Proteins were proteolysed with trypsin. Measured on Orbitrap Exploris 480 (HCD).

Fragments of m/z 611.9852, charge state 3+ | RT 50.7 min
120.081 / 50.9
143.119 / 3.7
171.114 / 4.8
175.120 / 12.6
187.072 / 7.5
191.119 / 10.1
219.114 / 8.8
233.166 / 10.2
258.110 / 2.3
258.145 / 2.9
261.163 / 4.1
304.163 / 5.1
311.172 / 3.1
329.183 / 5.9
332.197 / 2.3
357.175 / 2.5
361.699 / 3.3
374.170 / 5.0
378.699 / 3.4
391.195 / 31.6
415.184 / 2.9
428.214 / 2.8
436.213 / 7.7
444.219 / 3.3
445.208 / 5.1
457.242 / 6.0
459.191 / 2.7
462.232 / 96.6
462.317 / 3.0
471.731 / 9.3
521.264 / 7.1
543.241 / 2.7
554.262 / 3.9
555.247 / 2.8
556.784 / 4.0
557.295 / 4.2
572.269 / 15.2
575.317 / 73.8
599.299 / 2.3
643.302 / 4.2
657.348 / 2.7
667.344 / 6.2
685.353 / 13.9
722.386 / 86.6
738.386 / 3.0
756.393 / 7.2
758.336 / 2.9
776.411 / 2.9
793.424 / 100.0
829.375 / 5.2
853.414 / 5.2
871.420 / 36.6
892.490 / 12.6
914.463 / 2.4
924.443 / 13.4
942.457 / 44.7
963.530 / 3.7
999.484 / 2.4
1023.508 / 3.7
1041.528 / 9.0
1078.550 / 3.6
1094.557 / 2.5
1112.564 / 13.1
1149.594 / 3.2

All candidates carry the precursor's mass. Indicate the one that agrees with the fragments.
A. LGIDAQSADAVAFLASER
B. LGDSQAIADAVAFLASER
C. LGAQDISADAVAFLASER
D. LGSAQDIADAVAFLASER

Answer: D
b and y ions matched: 19 for A, 20 for B, 19 for C and 23 for D.

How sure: confident, 99%
Fragment annotation: 793.42 y7, 462.23 y4, 722.39 y6, 575.32 y5, 120.08 F immonium, 942.46 b10, 871.42 b9, 391.20 y3, 572.27 b6, 685.35 b7, 924.44 b10-H2O, 1112.56 b12, 175.12 y1, 892.49 y8, 233.17 int FL-CO, 191.12 int AF-CO, 1041.53 b11, 219.11 int AF, 187.07 int AD, 756.39 b8, 667.34 b7-H2O, 457.24 b5, 329.18 b4, 853.41 b9-H2O, 304.16 y2, 445.21 y4-NH3, 374.17 y3-NH3, 171.11 b2, 261.16 int FL, 554.26 b6-H2O, 143.12 a2, 963.53 y9, 1023.51 b11-H2O, 1078.55 y10, 361.70 y6++, 444.22 y4-H2O, 1149.59 y11, 311.17 b4-H2O, 738.39 b8-H2O, 415.18 int DIAD, 258.15 b3, 555.25 b6-NH3, 428.21 int AQDI, 1094.56 b12-H2O, 914.46 a10, 332.20 int AFL, 258.11 int ADA